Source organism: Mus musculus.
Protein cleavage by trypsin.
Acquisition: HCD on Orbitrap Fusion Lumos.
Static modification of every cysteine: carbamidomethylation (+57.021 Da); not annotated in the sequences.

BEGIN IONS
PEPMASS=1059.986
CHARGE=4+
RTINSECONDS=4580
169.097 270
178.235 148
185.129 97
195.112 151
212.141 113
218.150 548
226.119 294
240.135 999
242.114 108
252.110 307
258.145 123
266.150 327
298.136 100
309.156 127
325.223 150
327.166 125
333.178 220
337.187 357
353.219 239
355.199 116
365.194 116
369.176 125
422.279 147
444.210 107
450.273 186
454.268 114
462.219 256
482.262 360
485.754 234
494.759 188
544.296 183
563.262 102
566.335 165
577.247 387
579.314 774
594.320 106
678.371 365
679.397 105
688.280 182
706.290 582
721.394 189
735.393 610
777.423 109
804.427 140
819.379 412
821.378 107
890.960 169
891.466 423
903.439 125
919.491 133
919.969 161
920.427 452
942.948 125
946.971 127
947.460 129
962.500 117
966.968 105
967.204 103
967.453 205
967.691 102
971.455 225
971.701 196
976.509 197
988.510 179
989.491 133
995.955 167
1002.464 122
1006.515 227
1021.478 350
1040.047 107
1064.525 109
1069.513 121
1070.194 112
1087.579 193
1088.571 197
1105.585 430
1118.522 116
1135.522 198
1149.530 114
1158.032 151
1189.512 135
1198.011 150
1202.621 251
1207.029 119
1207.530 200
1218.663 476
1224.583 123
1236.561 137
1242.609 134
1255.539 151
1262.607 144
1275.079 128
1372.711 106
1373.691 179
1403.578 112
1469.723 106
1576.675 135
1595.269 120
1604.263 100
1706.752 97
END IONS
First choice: GSLPPAALEPQTT(ph)VIHNPVDGIKESS(ph)DSTNTTIEDEDAK, 0.10 or GSLPPAALEPQT(ph)TVIHNPVDGIKESS(ph)DSTNTTIEDEDAK, 0.10 or GSLPPAALEPQTT(ph)VIHNPVDGIKESSDS(ph)TNTTIEDEDAK, 0.10 or GSLPPAALEPQTT(ph)VIHNPVDGIKES(ph)SDSTNTTIEDEDAK, 0.10
The fragments leave the site open.
Ion assignments, taking the likeliest candidate: y2 at 218.150 | y3 at 333.178 | y4 at 462.219 | y5 at 577.247 | y6 at 706.290 | y7 at 819.379 | y8 at 920.427 | y9 at 1021.478 | y10 at 1135.522 | y11 at 1236.561 | b3 at 258.145 | b4 at 355.199 | b7 at 594.320 | y4-H2O at 444.210 | y6-H2O at 688.280 | y21-H3PO4^2 at 1118.522 | y22-H2O^2 at 1207.029 | y22-NH3^2 at 1207.530 | b3-H2O at 240.135 | b4-H2O at 337.187 | a7 at 566.335 | int. PPA at 266.150 | int. PQT-H2O at 309.156 | int. PQT at 327.166 | int. PAAL at 353.219 | int. IHN at 365.194 | int. PVDG at 369.176 | int. PPAAL at 450.273 | int. PAALE at 482.262 | int. PPAALE at 579.314